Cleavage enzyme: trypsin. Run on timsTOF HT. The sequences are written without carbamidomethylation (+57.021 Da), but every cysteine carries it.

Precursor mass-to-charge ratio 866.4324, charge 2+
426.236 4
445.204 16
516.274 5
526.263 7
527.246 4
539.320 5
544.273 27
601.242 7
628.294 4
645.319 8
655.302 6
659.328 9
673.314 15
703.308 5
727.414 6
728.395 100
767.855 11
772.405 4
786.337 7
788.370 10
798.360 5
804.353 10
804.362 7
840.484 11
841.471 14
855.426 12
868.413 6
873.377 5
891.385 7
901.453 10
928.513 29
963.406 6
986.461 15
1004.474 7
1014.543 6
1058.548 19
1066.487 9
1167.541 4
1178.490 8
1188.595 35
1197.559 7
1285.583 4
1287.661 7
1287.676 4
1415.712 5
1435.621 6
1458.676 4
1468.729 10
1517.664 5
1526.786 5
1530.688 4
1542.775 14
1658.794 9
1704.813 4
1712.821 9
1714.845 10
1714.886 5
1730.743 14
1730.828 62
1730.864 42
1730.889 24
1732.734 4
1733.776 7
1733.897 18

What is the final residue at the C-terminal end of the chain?
That is arginine (R).

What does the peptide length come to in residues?
15 amino acid residues.

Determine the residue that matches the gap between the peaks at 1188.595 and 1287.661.
The gap comes to 99.066. The residue that fits is valine (V), residue mass 99.068.

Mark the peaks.
y6 = 728.40, y7 +I = 841.47, y8 +S = 928.51, y10 +EM = 1188.60, y11 +V = 1287.66, y12 +Q = 1415.71, b4 = 445.20, b5 +V = 544.27, b6 +E = 673.31, b7 +M = 804.35, b8 +S = 891.39, b9 +I = 1004.47, b5-H2O = 526.26, b5-NH3 = 527.25, b6-H2O = 655.30, b7-H2O = 786.34, b8-H2O = 873.38, b9-H2O = 986.46, a5 = 516.27, a6 = 645.32

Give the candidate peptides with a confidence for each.
TSQQVEMSIPIN(+0.98)DLR, probability 0.90

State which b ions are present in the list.
b4, b5, b6, b7, b8 and b9.

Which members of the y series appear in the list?
y6, y7, y8, y10, y11 and y12.

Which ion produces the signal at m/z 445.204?
The peak at m/z 445.204 comes from b4, that is, the first 4 residues (TSQQ), charge 1+.

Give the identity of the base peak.
It is y6 at m/z 728.395: the last 6 residues (PINDLR), charge 1+.